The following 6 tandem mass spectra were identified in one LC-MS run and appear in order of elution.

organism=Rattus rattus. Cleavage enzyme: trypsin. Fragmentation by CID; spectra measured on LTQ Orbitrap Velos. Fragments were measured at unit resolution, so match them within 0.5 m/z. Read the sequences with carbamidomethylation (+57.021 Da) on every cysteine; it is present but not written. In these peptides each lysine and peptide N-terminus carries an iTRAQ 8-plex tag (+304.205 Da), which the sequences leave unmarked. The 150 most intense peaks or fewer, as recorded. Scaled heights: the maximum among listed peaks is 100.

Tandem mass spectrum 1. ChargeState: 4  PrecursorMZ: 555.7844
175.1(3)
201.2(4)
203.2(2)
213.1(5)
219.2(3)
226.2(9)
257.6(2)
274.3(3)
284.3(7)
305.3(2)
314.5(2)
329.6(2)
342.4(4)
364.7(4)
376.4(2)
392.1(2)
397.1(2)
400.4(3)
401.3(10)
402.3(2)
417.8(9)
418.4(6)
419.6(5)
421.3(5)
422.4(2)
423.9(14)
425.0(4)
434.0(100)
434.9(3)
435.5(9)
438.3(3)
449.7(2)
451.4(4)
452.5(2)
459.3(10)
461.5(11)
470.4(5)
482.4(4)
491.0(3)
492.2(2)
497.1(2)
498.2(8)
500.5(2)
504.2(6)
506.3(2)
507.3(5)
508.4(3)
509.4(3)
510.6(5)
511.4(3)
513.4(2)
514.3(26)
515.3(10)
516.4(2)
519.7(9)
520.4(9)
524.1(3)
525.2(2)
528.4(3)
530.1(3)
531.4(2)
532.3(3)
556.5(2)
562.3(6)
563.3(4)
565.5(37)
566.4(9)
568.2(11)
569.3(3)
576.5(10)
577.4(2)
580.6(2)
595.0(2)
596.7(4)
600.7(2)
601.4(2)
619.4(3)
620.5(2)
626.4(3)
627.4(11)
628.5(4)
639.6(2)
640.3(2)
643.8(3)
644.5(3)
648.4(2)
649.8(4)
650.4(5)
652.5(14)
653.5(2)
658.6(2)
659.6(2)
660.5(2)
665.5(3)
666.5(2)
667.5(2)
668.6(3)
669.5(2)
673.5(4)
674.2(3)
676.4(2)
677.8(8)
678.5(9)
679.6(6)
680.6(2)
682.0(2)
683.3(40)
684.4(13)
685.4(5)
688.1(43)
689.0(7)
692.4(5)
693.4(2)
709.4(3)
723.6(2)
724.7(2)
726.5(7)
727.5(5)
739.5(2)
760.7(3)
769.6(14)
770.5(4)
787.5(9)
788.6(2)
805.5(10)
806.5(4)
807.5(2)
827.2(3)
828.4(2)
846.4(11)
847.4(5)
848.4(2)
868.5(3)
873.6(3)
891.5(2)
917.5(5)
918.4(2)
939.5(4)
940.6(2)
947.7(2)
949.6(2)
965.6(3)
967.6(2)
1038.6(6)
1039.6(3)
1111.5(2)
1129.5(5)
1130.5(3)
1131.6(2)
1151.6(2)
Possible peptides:
* EKPQPDAYDM(+15.99)M(+15.99)VR, secure, 99%
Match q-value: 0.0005 | Neutral mass: 2219.108 Da
Fragment ions: 175.1 y1 +R; 274.3 y2 +V; 421.3 y3 +M(+15.99); 568.2 y4 +M(+15.99); 683.3 y5 +D; 846.4 y6 +Y; 423.9 y6++; 917.5 y7 +A; 459.3 y7++; 1129.5 y9 +PD; 565.5 y9++; 434.0 b2++ +EK; 652.5 b6++; 688.1 b7++ +A; 769.6 b8++ +Y; 422.4 y3 isotope; 569.3 y4 isotope; 684.4 y5 isotope; 847.4 y6 isotope; 918.4 y7 isotope; 1130.5 y9 isotope

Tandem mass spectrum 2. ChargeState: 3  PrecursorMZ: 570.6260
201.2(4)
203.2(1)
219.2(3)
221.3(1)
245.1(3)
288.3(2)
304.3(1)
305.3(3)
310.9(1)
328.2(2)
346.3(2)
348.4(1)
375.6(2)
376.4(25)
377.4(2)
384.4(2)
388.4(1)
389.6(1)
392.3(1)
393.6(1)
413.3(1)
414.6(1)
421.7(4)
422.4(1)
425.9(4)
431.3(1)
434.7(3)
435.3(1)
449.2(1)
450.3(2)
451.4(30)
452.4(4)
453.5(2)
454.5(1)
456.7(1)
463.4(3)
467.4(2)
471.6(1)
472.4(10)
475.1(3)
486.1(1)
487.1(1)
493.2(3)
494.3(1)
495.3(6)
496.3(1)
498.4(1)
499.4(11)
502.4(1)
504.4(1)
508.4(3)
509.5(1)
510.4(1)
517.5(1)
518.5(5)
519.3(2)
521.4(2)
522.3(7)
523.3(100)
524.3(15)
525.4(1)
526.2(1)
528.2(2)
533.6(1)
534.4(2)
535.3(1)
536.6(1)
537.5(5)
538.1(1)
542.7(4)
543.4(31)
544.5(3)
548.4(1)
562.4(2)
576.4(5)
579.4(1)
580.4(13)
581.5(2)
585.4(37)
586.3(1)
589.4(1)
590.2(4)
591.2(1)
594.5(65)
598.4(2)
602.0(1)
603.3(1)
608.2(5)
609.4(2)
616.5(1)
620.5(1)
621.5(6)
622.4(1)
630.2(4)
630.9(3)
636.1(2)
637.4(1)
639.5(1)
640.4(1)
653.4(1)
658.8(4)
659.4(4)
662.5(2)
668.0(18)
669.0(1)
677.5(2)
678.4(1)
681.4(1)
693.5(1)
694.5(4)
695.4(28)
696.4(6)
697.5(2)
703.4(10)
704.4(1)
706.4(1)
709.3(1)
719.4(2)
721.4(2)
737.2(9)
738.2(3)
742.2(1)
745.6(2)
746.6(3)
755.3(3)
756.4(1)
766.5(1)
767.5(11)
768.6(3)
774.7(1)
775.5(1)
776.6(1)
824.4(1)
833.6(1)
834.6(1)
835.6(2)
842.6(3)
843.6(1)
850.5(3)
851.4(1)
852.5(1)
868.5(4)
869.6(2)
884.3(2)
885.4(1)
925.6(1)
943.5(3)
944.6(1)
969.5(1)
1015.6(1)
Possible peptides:
* AFPM(+15.99)TM(+15.99)DEK, secure, 99%
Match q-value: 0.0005 | Neutral mass: 1708.856 Da
Fragment ions: 451.4 y1 +K; 580.4 y2 +E; 695.4 y3 +D; 842.6 y4 +M(+15.99); 943.5 y5 +T; 472.4 y5++; 594.5 y7++ +PM(+15.99); 668.0 y8++ +F; 376.4 b1 +A; 523.3 b2 +F; 767.5 b4 +PM(+15.99); 868.5 b5 +T; 677.5 y3-H2O; 585.4 y7-H2O++; 850.5 b5-H2O; 499.4 b6-H2O++; 495.3 a2; 377.4 b1 isotope; 452.4 y1 isotope; 524.3 b2 isotope; 581.5 y2 isotope; 678.4 y3-H2O isotope; 696.4 y3 isotope; 768.6 b4 isotope; 843.6 y4 isotope; 851.4 b5-H2O isotope; 869.6 b5 isotope; 944.6 y5 isotope

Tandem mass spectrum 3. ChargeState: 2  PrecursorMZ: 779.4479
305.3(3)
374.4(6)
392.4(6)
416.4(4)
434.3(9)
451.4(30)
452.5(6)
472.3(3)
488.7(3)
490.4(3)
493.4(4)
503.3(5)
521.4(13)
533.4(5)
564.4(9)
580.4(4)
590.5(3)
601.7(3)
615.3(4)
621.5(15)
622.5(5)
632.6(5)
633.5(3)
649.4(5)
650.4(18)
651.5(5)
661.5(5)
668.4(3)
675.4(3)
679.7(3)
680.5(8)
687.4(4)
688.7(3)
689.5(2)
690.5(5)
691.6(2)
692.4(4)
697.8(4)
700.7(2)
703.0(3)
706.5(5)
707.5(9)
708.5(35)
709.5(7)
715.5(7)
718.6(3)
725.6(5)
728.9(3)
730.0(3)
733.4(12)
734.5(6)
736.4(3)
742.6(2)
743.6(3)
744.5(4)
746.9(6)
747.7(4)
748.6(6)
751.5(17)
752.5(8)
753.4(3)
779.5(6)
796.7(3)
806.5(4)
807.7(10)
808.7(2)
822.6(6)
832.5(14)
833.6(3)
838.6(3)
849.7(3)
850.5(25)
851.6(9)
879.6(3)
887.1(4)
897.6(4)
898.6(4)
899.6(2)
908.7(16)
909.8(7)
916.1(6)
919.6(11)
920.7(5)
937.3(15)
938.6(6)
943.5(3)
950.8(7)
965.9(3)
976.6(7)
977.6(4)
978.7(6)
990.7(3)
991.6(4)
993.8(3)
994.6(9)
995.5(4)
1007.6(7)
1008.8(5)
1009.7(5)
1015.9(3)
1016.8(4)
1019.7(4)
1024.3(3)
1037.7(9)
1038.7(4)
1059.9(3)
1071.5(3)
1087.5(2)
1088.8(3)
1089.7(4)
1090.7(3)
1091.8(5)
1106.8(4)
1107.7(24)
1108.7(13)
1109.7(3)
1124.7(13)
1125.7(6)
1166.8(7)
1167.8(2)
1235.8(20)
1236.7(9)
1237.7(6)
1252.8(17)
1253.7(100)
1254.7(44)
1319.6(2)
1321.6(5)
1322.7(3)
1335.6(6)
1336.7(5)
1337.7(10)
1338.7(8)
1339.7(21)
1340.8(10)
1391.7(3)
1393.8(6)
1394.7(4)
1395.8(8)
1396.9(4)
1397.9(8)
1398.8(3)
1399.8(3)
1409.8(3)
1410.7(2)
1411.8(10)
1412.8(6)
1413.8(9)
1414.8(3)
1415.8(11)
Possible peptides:
* SEETVSGLK, secure, 99%
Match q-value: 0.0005 | Neutral mass: 1556.881 Da
Fragment ions: 451.4 y1 +K; 564.4 y2 +L; 621.5 y3 +G; 708.5 y4 +S; 807.7 y5 +V; 908.7 y6 +T; 1037.7 y7 +E; 1166.8 y8 +E; 521.4 b2 +SE; 650.4 b3 +E; 751.5 b4 +T; 850.5 b5 +V; 994.6 b7 +SG; 1107.7 b8 +L; 434.3 y1-NH3; 690.5 y4-H2O; 503.3 b2-H2O; 733.4 b4-H2O; 832.5 b5-H2O; 919.6 b6-H2O; 976.6 b7-H2O; 1089.7 b8-H2O; 493.4 a2; 452.5 y1 isotope; 651.5 b3 isotope; 709.5 y4 isotope; 734.5 b4-H2O isotope; 752.5 b4 isotope; 808.7 y5 isotope; 833.6 b5-H2O isotope; 851.6 b5 isotope; 909.8 y6 isotope; 920.7 b6-H2O isotope; 977.6 b7-H2O isotope; 995.5 b7 isotope; 1038.7 y7 isotope; 1090.7 b8-H2O isotope; 1108.7 b8 isotope; 1167.8 y8 isotope

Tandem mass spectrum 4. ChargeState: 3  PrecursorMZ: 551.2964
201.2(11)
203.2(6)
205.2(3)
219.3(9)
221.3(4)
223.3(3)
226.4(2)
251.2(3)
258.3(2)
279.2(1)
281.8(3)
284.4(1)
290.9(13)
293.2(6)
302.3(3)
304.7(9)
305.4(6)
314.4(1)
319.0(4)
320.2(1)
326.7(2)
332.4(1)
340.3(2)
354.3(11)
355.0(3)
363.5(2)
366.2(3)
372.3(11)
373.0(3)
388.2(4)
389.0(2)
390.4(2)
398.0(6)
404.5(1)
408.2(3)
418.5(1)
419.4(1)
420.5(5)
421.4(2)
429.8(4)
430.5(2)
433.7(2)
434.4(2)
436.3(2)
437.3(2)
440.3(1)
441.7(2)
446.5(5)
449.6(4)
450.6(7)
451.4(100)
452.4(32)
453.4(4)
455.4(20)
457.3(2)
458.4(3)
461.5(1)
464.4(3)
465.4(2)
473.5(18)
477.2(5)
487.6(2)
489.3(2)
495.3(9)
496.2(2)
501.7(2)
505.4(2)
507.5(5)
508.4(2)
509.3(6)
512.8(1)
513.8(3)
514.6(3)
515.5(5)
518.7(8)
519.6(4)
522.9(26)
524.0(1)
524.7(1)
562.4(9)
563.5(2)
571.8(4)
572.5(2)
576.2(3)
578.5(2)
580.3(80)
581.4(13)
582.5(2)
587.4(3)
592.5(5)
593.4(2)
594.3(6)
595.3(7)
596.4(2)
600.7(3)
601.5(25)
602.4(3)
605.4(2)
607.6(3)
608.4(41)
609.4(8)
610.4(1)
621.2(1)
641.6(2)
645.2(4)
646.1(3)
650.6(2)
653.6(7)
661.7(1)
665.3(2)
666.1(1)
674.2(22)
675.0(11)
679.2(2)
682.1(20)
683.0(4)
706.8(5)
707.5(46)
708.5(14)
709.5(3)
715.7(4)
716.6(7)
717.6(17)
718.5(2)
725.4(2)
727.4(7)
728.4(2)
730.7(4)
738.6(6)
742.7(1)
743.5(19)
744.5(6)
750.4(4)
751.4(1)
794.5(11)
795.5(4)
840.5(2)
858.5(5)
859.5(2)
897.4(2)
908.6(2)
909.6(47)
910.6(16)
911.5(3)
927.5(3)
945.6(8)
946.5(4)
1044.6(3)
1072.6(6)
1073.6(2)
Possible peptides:
* M(+15.99)GVVSDYEK, secure, 99%
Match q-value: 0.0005 | Neutral mass: 1650.867 Da
Fragment ions: 451.4 y1 +K; 290.9 y2++ +E; 743.5 y3 +Y; 372.3 y3++; 858.5 y4 +D; 945.6 y5 +S; 473.5 y5++; 1044.6 y6 +V; 522.9 y6++; 509.3 b2 +M(+15.99)G; 608.4 b3 +V; 304.7 b3++; 707.5 b4 +V; 354.3 b4++; 794.5 b5 +S; 909.6 b6 +D; 455.4 b6++; 1072.6 b7 +Y; 601.5 b8++ +E; 562.4 y2-H2O; 580.3 y2 or a3; 563.5 y2-H2O isotope; 609.4 b3 isotope; 708.5 b4 isotope; 744.5 y3 isotope; 795.5 b5 isotope; 859.5 y4 isotope; 910.6 b6 isotope; 946.5 y5 isotope; 1073.6 b7 isotope

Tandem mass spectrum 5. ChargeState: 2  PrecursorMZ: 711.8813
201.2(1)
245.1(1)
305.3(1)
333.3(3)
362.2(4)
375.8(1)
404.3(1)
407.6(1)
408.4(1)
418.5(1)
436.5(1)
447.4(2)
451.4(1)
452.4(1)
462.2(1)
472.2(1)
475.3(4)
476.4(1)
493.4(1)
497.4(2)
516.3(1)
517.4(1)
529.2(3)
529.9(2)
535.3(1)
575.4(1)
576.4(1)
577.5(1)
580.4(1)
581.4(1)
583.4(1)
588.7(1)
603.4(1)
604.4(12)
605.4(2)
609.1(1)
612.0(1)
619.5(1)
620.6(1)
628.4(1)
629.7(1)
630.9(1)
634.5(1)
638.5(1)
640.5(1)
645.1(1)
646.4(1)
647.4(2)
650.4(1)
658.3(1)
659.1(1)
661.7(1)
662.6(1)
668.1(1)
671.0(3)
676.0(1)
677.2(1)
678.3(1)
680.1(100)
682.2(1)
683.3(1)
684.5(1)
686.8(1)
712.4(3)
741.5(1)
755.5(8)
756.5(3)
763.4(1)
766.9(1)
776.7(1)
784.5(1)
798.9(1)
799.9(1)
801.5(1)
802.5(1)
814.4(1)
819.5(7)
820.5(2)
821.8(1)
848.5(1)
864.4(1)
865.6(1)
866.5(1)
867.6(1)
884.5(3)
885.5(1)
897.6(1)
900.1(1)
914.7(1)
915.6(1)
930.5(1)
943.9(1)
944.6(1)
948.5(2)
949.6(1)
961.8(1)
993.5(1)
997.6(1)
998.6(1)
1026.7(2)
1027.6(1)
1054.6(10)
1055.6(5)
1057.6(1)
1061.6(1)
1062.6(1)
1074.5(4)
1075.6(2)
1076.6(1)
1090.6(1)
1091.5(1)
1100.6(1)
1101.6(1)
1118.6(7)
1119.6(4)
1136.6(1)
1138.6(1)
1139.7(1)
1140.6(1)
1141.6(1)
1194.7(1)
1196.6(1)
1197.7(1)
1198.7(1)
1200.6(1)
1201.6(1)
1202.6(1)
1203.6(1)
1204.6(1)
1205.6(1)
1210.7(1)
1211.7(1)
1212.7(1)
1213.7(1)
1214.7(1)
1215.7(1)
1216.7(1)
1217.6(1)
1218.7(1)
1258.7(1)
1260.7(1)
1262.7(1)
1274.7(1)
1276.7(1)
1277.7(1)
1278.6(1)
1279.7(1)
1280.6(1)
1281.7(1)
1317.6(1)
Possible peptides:
* GLEPM(+15.99)LEASR, probable, 90%
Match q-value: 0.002 | Neutral mass: 1421.748 Da
Fragment ions: 333.3 y3 +ASR; 819.5 y7; 362.2 b1 +G; 475.3 b2 +L; 604.4 b3 +E; 447.4 a2; 476.4 b2 isotope; 605.4 b3 isotope

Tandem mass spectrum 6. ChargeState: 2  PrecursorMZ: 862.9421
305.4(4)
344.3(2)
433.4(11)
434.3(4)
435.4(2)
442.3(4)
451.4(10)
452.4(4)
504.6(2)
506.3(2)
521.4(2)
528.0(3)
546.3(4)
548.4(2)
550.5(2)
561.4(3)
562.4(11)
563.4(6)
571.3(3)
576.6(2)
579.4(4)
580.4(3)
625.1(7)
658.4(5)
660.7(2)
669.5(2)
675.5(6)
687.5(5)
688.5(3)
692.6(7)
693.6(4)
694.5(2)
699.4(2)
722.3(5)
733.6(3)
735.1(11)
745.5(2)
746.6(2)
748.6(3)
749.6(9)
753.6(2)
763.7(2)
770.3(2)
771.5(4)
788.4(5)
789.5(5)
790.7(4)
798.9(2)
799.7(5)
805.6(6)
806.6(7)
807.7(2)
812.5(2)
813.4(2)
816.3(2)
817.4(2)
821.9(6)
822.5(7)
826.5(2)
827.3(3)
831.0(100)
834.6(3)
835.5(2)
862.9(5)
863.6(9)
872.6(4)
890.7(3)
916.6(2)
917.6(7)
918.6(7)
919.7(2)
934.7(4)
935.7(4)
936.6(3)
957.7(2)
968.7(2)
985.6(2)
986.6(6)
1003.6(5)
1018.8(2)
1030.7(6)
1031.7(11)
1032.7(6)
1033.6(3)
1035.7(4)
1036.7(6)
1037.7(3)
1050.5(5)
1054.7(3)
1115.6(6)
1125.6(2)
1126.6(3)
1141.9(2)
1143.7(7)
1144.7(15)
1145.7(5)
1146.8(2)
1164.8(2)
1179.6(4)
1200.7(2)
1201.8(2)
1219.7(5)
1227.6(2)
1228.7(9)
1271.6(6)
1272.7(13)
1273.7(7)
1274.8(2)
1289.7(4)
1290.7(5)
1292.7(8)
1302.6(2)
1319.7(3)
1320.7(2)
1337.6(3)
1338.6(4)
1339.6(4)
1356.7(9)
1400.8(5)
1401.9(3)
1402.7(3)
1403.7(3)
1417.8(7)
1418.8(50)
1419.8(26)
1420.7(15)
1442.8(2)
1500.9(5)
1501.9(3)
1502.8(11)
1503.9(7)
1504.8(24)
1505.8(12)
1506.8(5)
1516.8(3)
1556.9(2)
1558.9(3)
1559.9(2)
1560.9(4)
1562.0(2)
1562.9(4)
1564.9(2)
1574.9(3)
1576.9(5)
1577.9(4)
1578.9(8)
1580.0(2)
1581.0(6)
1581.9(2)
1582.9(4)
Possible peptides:
* QLENTISEM(+15.99)SPR, probable, 90%
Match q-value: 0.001 | Neutral mass: 1723.870 Da
Fragment ions: 722.3 y6; 1050.5 y9 +NTI; 1179.6 y10 +E; 1292.7 y11 +L; 433.4 b1 +Q; 546.3 b2 +L; 675.5 b3 +E; 789.5 b4 +N; 1003.6 b6 +TI; 1219.7 b8 +SE; 658.4 b3-NH3; 771.5 b4-H2O; 872.6 b5-H2O; 985.6 b6-H2O; 986.6 b6-NH3; 434.3 b1 isotope